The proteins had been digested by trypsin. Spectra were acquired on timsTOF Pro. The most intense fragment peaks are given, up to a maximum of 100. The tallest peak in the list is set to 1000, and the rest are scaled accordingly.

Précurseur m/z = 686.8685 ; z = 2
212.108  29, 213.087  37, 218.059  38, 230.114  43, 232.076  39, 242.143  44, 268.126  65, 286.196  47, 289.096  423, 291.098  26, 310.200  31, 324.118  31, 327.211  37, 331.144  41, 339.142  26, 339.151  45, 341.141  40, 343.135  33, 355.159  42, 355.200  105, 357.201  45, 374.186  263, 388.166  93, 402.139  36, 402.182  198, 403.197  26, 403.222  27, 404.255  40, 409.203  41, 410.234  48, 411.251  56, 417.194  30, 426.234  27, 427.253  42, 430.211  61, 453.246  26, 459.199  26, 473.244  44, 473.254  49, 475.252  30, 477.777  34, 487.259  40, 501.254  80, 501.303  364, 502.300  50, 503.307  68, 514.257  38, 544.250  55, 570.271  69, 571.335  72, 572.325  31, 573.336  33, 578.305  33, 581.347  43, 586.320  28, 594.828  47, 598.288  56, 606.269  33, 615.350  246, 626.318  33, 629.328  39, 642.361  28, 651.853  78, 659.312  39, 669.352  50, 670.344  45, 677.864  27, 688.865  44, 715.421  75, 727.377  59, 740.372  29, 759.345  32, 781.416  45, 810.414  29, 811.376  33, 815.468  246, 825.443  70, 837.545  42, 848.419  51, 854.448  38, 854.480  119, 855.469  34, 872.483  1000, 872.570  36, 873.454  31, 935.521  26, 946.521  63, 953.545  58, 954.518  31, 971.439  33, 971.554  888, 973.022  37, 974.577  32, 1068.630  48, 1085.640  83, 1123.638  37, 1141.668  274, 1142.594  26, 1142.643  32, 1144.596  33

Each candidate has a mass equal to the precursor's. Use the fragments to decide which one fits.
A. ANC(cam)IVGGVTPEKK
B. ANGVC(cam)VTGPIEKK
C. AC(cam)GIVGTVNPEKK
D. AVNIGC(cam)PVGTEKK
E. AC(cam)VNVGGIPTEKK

AC(cam)GIVGTVNPEKK, choice C. Counting the matched b and y ions gives 4 for A, 2 for B, 13 for C, 1 for D and 7 for E.

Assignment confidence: firm, 99%
Matched peaks:
- 404.26: y3
- 501.30: y4
- 615.35: y5
- 815.47: y7
- 872.48: y8
- 971.55: y9
- 1141.67: y11
- 571.34: y11++
- 232.08: b2
- 289.10: b3
- 402.18: b4
- 501.25: b5
- 659.31: b7
- 854.48: y8-H2O
- 855.47: y8-NH3
- 953.55: y9-H2O
- 954.52: y9-NH3
- 1123.64: y11-H2O
- 740.37: b8-H2O
- 374.19: a4
- 473.25: a5
- 677.86: parent-H2O++
- 218.06: internal-C(cam)G
- 331.14: internal-C(cam)GI
- 355.20: internal-PEK
- 430.21: internal-C(cam)GIV